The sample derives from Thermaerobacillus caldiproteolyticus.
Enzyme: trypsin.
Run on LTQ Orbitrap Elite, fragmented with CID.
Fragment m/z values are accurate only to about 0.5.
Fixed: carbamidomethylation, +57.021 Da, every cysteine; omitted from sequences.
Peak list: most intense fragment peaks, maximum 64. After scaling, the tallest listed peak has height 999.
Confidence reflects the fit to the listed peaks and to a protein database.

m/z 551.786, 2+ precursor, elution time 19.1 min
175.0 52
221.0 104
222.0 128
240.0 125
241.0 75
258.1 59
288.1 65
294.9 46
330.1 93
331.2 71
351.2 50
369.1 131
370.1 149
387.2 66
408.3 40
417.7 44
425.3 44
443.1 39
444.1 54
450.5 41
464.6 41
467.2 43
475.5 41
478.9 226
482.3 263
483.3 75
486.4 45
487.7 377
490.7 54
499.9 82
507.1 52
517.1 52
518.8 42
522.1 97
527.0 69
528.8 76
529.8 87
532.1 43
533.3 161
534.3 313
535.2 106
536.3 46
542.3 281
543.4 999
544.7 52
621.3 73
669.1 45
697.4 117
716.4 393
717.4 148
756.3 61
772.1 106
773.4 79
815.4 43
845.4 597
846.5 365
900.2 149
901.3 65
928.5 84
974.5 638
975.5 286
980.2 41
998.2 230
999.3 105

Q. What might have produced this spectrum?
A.
1. KEEYAGHIR (confidence 0.99)

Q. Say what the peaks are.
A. y1 175.0, b2-H2O 240.0, b2 258.1, y2 288.1, b3-H2O 369.1, b3-NH3 370.1, b3 387.2, y3 425.3, y8-H2O++ 478.9, y4 482.3, y4 13C 483.3, y8++ 487.7, b4-H2O 532.1, b4-NH3 533.3, b5 621.3, y6 716.4, y6 13C 717.4, b7 815.4, y7 845.4, y7 13C 846.5, b8 928.5, y8 974.5, y8 13C 975.5

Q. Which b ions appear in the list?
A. b2, b3, b5, b7 and b8.

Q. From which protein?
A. Valine--tRNA ligase (valS, A0A7V9Z428), residues 124 to 132.